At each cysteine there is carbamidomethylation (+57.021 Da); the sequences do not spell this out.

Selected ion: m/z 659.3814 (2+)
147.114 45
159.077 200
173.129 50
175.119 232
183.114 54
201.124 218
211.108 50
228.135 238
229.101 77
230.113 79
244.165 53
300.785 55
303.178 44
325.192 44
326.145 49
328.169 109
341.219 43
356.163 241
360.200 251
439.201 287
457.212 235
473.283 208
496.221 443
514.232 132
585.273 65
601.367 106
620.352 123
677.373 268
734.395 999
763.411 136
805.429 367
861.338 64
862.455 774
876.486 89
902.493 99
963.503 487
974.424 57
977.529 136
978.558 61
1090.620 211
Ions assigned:
- y1, 175.119
- y7, 763.411
- y8, 876.486
- y9, 977.529
- y10, 1090.620
- b2, 228.135
- b3, 341.219
- b2-17, 211.108
Rank 1: VQLTIAEAFGIR (confidence 90%)
PTMs: none; Calculated mass: 1316.7452 Da; Mass error: +2.3 ppm; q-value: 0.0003; Source protein: 2-oxoglutarate and iron-dependent oxygenase domain-containing protein 3 (Ogfod3, Q5M843); Position in protein: 184-195; Measured neutral mass: 1316.748 Da

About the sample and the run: Taxon: Rattus norvegicus. Recorded for this sample: strain: Sprague-Dawley; material: liver; treatment: none (standard diet alone); dose: 0 mg/kg body weight; medium: standard diet; time: 12 weeks. The proteins had been digested by trypsin. Run on Q Exactive, fragmented with HCD.